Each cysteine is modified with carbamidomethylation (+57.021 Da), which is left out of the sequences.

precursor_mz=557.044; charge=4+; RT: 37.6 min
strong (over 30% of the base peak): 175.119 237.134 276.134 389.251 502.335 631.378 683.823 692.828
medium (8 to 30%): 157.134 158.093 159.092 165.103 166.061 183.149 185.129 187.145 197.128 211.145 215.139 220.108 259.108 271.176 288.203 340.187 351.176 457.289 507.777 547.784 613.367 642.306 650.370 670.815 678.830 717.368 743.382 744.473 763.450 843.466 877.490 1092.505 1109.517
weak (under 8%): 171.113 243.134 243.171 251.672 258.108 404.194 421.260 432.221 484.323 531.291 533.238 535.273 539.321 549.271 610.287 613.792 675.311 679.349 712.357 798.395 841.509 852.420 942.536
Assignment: FQQELDKHAEGTPLELTLR (0.99)
Backbone bonds with an ion: 12 of 18
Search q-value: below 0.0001
Fragment assignments: 158.09 = y1-NH3, 175.12 = y1, 183.15 = int PL-CO, 187.15 = int LT-CO, 197.13 = int LT-H2O, 211.15 = int PL, 215.14 = int LT, 243.13 = int EL, 251.67 = y4^2, 258.11 = int QE, 259.11 = b2-NH3, 271.18 = y2-NH3, 276.13 = b2, 288.20 = y2, 340.19 = int PLE, 389.25 = y3, 404.19 = b3, 421.26 = y7^2, 484.32 = y4-H2O, 502.34 = y4, 533.24 = b4, 549.27 = b9^2, 613.37 = y5-H2O, 613.79 = b10^2, 631.38 = y5, 642.31 = b11^2, 683.82 = b12-H2O^2, 692.83 = b12^2, 841.51 = y7

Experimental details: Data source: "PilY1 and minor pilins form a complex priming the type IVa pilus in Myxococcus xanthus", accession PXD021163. This one is from Myxococcus xanthus DK 1622. Sample details: strain: DK1622 derivative. For digestion, trypsin was used. MS instrument: Q Exactive.